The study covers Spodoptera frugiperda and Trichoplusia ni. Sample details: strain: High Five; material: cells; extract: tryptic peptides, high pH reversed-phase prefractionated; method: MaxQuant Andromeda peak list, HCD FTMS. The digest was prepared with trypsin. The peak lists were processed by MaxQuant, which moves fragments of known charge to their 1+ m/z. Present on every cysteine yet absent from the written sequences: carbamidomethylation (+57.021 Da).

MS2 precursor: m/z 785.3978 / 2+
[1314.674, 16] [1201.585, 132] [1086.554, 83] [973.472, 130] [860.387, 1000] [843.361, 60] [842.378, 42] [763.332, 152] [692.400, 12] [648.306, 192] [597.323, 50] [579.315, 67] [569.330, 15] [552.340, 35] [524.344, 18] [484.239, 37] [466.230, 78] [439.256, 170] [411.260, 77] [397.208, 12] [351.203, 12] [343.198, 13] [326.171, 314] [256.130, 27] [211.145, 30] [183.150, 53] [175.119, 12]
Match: SAPIDIIPN[+0.9840]GSNSQR, 98%
Elemental formula: C65H108N20O25
Calculated monoisotopic mass: 1568.7794 Da
Precursor mass error: +1.0 ppm
Intensity explained: 96%
Bonds covered: 8 of 14
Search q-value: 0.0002
Observed mass: 1568.781 Da
Assignments:
- 175.119: y1
- 183.150: PI-CO internal
- 211.145: PI internal
- 256.130: b3
- 326.171: PID internal
- 351.203: b4-H2O
- 397.208: APID internal
- 439.256: PIDI internal
- 466.230: b5-H2O
- 484.239: b5
- 552.340: PIDII internal
- 569.330: a6
- 579.315: b6-H2O
- 597.323: b6
- 648.306: y6
- 692.400: b7-H2O
- 763.332: y7
- 842.378: y8-H2O
- 843.361: y8-NH3
- 860.387: y8
- 973.472: y9
- 1086.554: y10
- 1201.585: y11
- 1314.674: y12